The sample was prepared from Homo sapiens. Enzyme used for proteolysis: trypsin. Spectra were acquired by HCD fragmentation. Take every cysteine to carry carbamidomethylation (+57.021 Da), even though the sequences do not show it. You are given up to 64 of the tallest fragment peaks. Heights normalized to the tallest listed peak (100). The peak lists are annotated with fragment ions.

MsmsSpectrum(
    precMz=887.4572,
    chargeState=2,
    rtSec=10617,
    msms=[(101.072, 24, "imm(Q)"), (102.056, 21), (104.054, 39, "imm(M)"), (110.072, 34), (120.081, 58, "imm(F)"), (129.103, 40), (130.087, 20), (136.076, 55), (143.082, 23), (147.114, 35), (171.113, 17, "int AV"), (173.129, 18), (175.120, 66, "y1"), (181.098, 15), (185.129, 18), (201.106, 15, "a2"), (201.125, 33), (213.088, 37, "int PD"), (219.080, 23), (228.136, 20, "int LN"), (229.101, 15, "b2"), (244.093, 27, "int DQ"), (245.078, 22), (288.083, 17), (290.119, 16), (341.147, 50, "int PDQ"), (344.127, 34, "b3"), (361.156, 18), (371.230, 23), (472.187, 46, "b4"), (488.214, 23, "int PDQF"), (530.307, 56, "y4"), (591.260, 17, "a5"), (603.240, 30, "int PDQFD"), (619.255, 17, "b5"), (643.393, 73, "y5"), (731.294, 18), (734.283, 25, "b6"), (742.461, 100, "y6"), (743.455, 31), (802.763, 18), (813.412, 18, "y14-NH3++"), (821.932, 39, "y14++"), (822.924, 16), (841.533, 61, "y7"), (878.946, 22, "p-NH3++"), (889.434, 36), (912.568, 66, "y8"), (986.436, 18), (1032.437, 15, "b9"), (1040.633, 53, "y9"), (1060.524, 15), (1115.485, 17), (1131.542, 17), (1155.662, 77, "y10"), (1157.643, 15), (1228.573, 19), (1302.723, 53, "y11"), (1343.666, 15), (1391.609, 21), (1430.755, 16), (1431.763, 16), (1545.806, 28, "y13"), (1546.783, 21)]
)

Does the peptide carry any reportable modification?
No, none.

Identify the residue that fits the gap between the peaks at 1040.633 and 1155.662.
A difference of 115.029 is observed; it matches aspartate (D), residue mass 115.027.

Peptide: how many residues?
Number of residues: 15.

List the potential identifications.
MPDQFDQAVVLNQLR
Chance of being right: 0.99

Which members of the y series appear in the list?
y1, y4, y5, y6, y7, y8, y9, y10, y11, y13 and y14.

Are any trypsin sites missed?
Count: 0.

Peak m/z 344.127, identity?
The signal at m/z 344.127 corresponds to b3, namely the first 3 residues (MPD), charge 1+.